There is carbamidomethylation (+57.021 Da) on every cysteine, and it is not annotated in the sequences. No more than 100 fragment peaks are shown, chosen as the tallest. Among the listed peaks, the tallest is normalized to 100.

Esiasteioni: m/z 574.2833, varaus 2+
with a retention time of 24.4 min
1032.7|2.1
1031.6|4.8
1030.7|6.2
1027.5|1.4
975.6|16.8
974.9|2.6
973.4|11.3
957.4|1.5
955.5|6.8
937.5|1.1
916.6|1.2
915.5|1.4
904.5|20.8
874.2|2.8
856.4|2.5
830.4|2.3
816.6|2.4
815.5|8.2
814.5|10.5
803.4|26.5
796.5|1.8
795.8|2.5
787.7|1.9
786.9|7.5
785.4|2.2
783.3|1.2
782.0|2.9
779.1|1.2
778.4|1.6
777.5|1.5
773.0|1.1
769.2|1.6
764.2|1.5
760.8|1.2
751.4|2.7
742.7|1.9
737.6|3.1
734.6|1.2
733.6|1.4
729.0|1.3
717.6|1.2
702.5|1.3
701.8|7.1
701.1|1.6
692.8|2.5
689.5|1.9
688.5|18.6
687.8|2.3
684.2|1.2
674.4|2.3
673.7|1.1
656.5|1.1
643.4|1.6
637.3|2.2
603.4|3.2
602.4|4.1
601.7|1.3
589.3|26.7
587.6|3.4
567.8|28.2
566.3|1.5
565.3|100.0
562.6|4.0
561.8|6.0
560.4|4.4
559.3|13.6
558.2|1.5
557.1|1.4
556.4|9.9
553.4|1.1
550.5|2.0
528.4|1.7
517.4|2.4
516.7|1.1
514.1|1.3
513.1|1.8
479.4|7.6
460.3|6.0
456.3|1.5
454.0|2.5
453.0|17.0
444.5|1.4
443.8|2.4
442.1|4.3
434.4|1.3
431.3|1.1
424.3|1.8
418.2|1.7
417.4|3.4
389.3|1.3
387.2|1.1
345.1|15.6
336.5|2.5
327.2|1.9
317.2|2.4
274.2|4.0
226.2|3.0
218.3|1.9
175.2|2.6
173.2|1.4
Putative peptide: ATATN(+0.98)VDEAVR
Reliability: confident
Close rivals: none
Precursor error: +0.3 ppm; Explained intensity: 58%; Backbone bonds with an ion: 7 of 10; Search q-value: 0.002; Order not fixed by the main ion series: A1-T2, T4-N5, E8-A9
Matched peaks:
- 175.2: y1+
- 226.2: b3-H2O+
- 274.2: y2+
- 317.2: a4+
- 345.1: b4+ or y3+
- 442.1: b5-H2O+
- 453.0: y8++
- 460.3: b5+
- 559.3: b6+
- 560.4: b6+ isotope
- 565.3: precursor-H2O++
- 589.3: y5+
- 674.4: b7+
- 688.5: y6+
- 689.5: y6+ isotope
- 803.4: y7+ or b8+
- 856.4: b9-H2O+
- 904.5: y8+
- 955.5: b10-H2O+
- 973.4: b10+
- 975.6: y9+

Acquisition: The sample derives from Arabidopsis thaliana. The study examines autophosphorylation sites of recombinant Arabidopsis phototropin2 (Phot2). Wild-type Phot2 or a kinase-dead derivative (Phot2-DN) was incubated with ATP under different conditions, such as blue light or darkness, and then analysed for phosphorylation. Sample details: material: recombinant phototropin2 protein; genotype: wild type Phot2. Protein cleavage by trypsin. Instrument: LTQ Orbitrap; fragmentation: CID. Low-resolution MS/MS; allow 0.5 m/z on fragment masses.